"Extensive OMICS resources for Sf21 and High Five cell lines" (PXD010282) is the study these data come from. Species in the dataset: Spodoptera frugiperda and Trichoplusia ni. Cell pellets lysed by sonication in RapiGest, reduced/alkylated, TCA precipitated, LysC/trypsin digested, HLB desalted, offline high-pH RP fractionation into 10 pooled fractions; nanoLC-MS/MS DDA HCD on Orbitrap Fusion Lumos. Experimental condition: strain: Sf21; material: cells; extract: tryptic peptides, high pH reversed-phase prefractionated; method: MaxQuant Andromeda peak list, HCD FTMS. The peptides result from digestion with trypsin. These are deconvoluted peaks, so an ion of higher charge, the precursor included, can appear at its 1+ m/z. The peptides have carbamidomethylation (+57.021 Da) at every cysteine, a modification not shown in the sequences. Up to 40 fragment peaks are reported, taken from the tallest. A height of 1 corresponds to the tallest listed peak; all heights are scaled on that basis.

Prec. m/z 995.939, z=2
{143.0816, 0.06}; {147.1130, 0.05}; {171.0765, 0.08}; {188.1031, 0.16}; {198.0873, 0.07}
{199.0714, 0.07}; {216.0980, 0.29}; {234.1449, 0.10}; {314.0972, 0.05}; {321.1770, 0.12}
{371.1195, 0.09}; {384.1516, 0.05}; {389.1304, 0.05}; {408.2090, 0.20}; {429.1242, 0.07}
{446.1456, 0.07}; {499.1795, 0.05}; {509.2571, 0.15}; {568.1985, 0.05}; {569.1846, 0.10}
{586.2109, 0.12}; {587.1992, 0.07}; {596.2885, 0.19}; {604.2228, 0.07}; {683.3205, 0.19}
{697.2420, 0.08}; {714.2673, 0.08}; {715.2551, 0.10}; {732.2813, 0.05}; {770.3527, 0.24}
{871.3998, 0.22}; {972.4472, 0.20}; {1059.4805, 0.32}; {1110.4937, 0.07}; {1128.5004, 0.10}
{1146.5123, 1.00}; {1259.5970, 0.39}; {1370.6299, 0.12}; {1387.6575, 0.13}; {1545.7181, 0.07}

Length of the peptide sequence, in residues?
Residue count: 20.

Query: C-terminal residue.
K (lysine).

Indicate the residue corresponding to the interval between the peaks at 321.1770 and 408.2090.
Here the gap is 87.0320, a match for serine (S) with its residue mass of 87.0320.

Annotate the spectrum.
147.1130  y1
188.1031  a2
198.0873  b2-H2O
199.0714  b2-NH3
216.0980  b2
234.1449  y2
314.0972  b3-NH3
321.1770  y3
389.1304  TDDG internal
408.2090  y4
429.1242  b4-NH3
509.2571  y5
586.2109  b6-H2O
587.1992  b6-NH3
596.2885  y6
604.2228  b6
683.3205  y7
714.2673  b7-H2O
715.2551  b7-NH3
732.2813  b7
770.3527  y8
871.3998  y9
972.4472  y10
1059.4805  y11
1128.5004  y12-H2O
1146.5123  y12
1259.5970  y13
1370.6299  y14-NH3
1387.6575  y14
1545.7181  y16

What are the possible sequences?
NTDDGTQISSTTSSSTSSSK
Est. probability: 99%

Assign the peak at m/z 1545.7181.
The ion y16 gives the peak at m/z 1545.7181; it corresponds to the last 16 residues (GTQISSTTSSSTSSSK), charge 1+.

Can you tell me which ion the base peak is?
At m/z 1146.5123: y12, corresponding to the last 12 residues (SSTTSSSTSSSK), charge 1+.

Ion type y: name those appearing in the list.
y1, y2, y3, y4, y5, y6, y7, y8, y9, y10, y11, y12, y13, y14 and y16.